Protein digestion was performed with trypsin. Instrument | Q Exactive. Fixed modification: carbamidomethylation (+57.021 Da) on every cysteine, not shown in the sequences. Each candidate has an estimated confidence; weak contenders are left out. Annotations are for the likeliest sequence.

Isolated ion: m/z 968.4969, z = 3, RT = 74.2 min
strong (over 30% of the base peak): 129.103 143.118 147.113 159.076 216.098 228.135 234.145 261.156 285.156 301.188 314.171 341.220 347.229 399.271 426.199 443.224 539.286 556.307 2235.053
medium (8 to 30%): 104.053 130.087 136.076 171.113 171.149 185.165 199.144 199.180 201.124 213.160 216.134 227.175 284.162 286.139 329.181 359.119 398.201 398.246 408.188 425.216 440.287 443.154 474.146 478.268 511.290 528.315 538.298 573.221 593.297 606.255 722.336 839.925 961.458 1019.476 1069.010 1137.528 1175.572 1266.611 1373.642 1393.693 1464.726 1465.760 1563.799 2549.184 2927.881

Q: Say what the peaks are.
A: Imm-M at 104.05, y1-H2O at 129.10, y1-NH3 at 130.09, internal-GI-CO at 143.12, y1 at 147.11, b2 at 159.08, internal-GI at 171.11, internal-VV-CO at 171.15, internal-IV-CO at 185.17, internal-VV at 199.14, internal-LI-CO at 199.18, internal-SI at 201.12, internal-IV at 213.16, b3 at 216.10, y2-H2O at 216.13, internal-LI at 227.18, internal-IN at 228.14, y2 at 234.15, internal-GIN at 285.16, internal-VDA at 286.14, a4 at 301.19, internal-VVD at 314.17, b4 at 329.18, internal-INL at 341.22, y3 at 347.23, internal-DAGD at 359.12, b5-H2O at 425.22, b5-NH3 at 426.20, internal-NLIV at 440.29, b5 at 443.22, y4 at 478.27, a6 at 528.32, b6-H2O at 538.30, b6-NH3 at 539.29, b6 at 556.31, y5 at 593.30, y6 at 722.34, y15(2+) at 839.93, y18(2+) at 961.46, y9-NH3 at 1019.48, y10 at 1137.53, y12 at 1393.69, y13 at 1464.73, y14 at 1563.80, y21 at 2235.05

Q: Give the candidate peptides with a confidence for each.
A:
1. SAGINLIVVDAGDDVAKQTNSIEDMISK, secure

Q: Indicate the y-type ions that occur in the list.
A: y1, y2, y3, y4, y5, y6, y10, y12, y13, y14, y15, y18 and y21.